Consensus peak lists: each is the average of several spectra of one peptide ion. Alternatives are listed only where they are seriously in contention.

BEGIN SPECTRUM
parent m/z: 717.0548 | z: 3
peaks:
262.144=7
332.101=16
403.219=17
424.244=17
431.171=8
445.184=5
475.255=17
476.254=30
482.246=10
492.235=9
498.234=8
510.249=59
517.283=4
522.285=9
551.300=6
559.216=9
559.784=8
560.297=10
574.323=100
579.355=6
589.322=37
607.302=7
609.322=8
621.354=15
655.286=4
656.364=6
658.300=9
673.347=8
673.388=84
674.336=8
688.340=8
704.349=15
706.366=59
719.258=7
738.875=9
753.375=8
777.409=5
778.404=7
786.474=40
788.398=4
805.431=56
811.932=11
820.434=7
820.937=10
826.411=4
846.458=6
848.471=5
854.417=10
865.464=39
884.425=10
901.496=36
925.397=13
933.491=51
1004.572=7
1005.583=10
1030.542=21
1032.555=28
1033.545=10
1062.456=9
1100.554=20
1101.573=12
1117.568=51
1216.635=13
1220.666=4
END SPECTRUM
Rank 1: SPPDIPVVQVSEDLVVNVSR
Estimated confidence: 99%
PTMs: none; Molecular formula: C94H157N25O32; Calculated mass: 2148.1426 Da; Matched intensity: 70%; Stretches of unproven order: S1-I5, N17-V18, S19-R20
Ions assigned: 262.144 [y2], 332.101 [internal-SED], 424.244 [internal-PVVQ], 431.171 [internal-VSED], 445.184 [internal-SEDL], 475.255 [y4], 482.246 [a5], 492.235 [b5-H2O], 510.249 [b5], 522.285 [internal-PDIPV], 574.323 [y5], 607.302 [b6], 621.354 [internal-PDIPVV], 656.364 [y6-NH3], 673.388 [y6], 706.366 [b7], 786.474 [y7], 805.431 [b8], 811.932 [y15-NH3^2+], 820.434 [y15^2+], 820.937 [y15^2+ isotope], 901.496 [y8], 933.491 [b9], 1004.572 [a10], 1030.542 [y9], 1032.555 [b10], 1033.545 [b10 isotope], 1100.554 [y10-NH3], 1101.573 [b11-H2O], 1117.568 [y10], 1216.635 [y11]

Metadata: The sample was obtained from Zea mays. Spectra were acquired by CID fragmentation.